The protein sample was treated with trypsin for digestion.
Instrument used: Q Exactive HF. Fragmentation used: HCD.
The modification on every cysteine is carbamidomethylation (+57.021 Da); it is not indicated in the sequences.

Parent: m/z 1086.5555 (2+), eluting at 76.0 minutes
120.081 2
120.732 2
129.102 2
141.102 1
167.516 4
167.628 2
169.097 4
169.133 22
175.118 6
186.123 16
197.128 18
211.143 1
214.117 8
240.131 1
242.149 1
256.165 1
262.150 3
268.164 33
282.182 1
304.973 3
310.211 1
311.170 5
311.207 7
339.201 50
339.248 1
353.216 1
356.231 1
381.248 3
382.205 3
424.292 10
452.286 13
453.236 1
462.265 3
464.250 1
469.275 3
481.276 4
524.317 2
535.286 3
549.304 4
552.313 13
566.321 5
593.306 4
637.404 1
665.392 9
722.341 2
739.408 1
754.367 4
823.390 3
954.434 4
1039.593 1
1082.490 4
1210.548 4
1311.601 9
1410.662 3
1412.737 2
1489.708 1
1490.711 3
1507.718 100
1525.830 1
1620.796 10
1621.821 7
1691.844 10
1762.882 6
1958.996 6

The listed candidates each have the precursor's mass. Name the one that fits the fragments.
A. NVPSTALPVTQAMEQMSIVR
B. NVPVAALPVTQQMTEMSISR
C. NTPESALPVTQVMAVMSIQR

B
How many b and y ions match? 4 for A, 22 for B and 1 for C.

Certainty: near certain
Labelled peaks:
175.118 y1+
262.150 y2+
462.265 y4+
593.306 y5+
722.341 y6+
823.390 y7+
954.434 y8+
1082.490 y9+
1210.548 y10+
1311.601 y11+
1410.662 y12+
1507.718 y13+
754.367 y13++
1620.796 y14+
1691.844 y15+
1762.882 y16+
1958.996 y18+
214.117 b2+
311.170 b3+
481.276 b5+
552.313 b6+
665.392 b7+
1489.708 y13-H2O+
1490.711 y13-NH3+
464.250 b5-NH3+
535.286 b6-NH3+
186.123 a2+
524.317 a6+
637.404 a7+
169.133 int. VP-CO
197.128 int. VP
211.143 int. LP
242.149 int. VAA
256.165 int. AAL
268.164 int. PVA
282.182 int. ALP
310.211 int. LPV
339.201 int. PVAA
353.216 int. AALP
381.248 int. ALPV
452.286 int. PVAAL